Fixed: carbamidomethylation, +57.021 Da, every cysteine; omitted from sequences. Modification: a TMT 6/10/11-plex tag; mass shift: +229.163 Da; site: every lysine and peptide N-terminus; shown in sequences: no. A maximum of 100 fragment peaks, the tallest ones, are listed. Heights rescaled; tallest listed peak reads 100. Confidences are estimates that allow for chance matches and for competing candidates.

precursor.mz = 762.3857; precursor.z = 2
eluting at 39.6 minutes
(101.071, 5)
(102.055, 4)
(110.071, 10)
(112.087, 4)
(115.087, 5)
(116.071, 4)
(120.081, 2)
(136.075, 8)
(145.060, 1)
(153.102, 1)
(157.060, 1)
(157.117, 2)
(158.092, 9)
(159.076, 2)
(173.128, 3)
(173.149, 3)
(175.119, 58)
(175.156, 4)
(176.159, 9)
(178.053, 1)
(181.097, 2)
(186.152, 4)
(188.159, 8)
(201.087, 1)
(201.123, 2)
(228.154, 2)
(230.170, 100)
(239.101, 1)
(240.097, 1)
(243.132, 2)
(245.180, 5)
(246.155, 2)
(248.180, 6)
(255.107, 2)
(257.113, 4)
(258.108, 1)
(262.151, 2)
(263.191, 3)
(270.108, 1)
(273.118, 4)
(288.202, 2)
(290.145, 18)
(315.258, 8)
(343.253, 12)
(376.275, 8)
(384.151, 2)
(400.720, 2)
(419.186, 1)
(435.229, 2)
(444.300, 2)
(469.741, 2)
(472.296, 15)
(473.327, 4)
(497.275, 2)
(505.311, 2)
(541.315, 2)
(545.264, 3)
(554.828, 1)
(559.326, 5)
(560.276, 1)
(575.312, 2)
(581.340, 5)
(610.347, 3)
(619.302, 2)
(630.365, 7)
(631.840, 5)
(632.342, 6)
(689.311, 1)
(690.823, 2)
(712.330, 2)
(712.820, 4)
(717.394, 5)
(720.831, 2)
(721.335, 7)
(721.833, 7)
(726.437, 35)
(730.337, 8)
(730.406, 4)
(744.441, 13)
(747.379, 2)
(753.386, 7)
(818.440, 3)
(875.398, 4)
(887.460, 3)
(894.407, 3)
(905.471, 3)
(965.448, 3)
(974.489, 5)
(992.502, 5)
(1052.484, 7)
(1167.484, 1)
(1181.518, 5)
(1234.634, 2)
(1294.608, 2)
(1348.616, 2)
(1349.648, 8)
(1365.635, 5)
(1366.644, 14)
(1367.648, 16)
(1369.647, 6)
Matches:
1. LESASTSSLEDR [firm, 99%]
Formula: C59[13C]4H107N16[15N]O26
Monoisotopic mass: 1522.7678 Da
Precursor error: -7.2 ppm
Matched intensity: 51%
Backbone bonds with an ion: 11 of 11
Protein: Pre-mRNA-splicing factor CWC25 homolog (Cwc25, Q9DBF7)
Taxon: Mus musculus
Observed mass: 1522.757 Da
Ion assignments: y1+ = 175.119, y2+ = 290.145, y3+ = 419.186, y5+ = 619.302, y8+ = 894.407, y9+ = 965.448, y10+ = 1052.484, y11+ = 1181.518, b1+ = 343.253, b2+ = 472.296, b3+ = 559.326, b4+ = 630.365, b5+ = 717.394, b6+ = 818.440, b7+ = 905.471, b8+ = 992.502, b10+ = 1234.634, b11+ = 1349.648, y1-NH3+ = 158.092, y2-NH3+ = 273.118, y6-NH3+ = 689.311, b3-H2O+ = 541.315, b7-H2O+ = 887.460, b8-H2O+ = 974.489, a1+ = 315.258, a2+ = 444.300, prec-H2O++ = 753.386, imm(E) = 102.055, imm(R-NH3) = 112.087, tag ion = 230.170

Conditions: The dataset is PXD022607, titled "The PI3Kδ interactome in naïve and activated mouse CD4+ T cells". Sample origin: Mus musculus. Streptavidin pull-down of p110δ-AviTag or control from lysates; in-gel trypsin digestion; TMT10plex labelling; high-pH reversed-phase fractionation; nLC-MS/MS on Q Exactive Plus with HCD. Sample details: material: CD4+ T cell blasts; extract: streptavidin affinity purification; mixed: p110δ-AviTag vs control pull-down, unstimulated vs TCR-stimulated. Cleaved with trypsin. Measured on Q Exactive Plus (HCD).